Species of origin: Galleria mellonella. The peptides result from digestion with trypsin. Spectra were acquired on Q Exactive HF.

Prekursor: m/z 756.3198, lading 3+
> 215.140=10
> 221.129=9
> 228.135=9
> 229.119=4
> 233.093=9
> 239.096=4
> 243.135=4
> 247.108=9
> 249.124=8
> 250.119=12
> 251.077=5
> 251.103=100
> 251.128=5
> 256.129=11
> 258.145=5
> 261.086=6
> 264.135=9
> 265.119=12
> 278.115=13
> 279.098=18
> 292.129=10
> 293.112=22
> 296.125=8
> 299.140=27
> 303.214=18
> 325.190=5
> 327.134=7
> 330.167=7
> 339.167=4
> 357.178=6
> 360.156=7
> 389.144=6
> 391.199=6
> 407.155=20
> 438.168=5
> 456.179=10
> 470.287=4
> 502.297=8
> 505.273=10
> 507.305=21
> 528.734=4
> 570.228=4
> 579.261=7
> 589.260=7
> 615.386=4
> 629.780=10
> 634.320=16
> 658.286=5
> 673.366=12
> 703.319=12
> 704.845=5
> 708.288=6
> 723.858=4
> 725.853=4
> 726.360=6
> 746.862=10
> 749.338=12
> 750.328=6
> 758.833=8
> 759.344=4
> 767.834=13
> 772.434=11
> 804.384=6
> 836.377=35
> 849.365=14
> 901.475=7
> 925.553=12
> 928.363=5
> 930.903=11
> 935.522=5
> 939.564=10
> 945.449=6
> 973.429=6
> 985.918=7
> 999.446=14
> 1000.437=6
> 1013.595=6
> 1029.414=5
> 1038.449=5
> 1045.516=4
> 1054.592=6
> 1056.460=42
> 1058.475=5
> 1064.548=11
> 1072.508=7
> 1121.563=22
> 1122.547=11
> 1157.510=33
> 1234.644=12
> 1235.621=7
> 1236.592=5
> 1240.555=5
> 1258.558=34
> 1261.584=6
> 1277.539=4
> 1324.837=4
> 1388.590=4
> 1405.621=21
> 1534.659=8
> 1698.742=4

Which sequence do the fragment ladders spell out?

Neutral precursor mass: 2265.938 Da, from m/z 756.3198 at charge 3+.

The y series goes from the C-terminus, and its starting value is water plus a proton (19.018):
y2 303.214: +284.196 = a gap that fits K + R (order open)
y4 505.273: +202.059 = a gap that fits A + M, or D + S (order open)
y5 634.320: +129.047 = E
y6 749.338: +115.018 = D
y7 836.377: +87.039 = S
y8 999.446: +163.069 = Y
y9 1056.460: +57.014 = G
y10 1157.510: +101.050 = T
y11 1258.558: +101.048 = T
y12 1405.621: +147.063 = F
y13 1534.659: +129.038 = E
MH+ minus the last y ion: 732.29 = a stretch that the mass alone does not identify

b ions read from the N-terminal end; the starting point is a proton (1.007):
b2 279.098: +278.091 = a gap that fits D + Y, or F + M, or M + M(+15.99) (order open)
b3 407.155: +128.057 = Q
b4 570.228: +163.073 = Y

Given the precursor mass, the b ion at 570.228 and the y ion at 1534.659 break bonds that are 163.07 apart: Y

Reading, N- to C-terminus: <gap 278.091>QYYEFTTGYSDE<gap 202.059><gap 284.196> (unresolved stretches are given as masses).

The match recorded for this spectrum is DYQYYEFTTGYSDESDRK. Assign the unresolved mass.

278.091: DY, 278.090 by calculation
202.059: SD, 202.059 by calculation
284.196: RK, 284.196 by calculation
The peptide's calculated mass is 2265.934 Da.

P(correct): 99%
Explained peaks: 221.129 = internal FT-CO | 249.124 = internal FT | 251.103 = a2 | 261.086 = b2-H2O | 264.135 = internal YQ-CO | 265.119 = internal YE-CO | 279.098 = b2 | 292.129 = internal YQ | 293.112 = internal YE | 299.140 = internal YY-CO | 303.214 = y2 | 327.134 = internal YY | 389.144 = b3-H2O | 407.155 = b3 | 438.168 = internal YYE-H2O | 456.179 = internal YYE | 505.273 = y4 | 528.734 = y9^2 | 570.228 = b4 | 579.261 = y10^2 | 629.780 = y11^2 | 634.320 = y5 | 703.319 = y12^2 | 749.338 = y6 | 750.328 = parent-H2O^3 | 758.833 = y13-H2O^2 | 767.834 = y13^2 | 836.377 = y7 | 849.365 = y14^2 | 930.903 = y15^2 | 985.918 = y16-H2O^2 | 999.446 = y8 | 1038.449 = y9-H2O | 1056.460 = y9 | 1157.510 = y10 | 1240.555 = y11-H2O | 1258.558 = y11 | 1388.590 = y12-NH3 | 1405.621 = y12 | 1534.659 = y13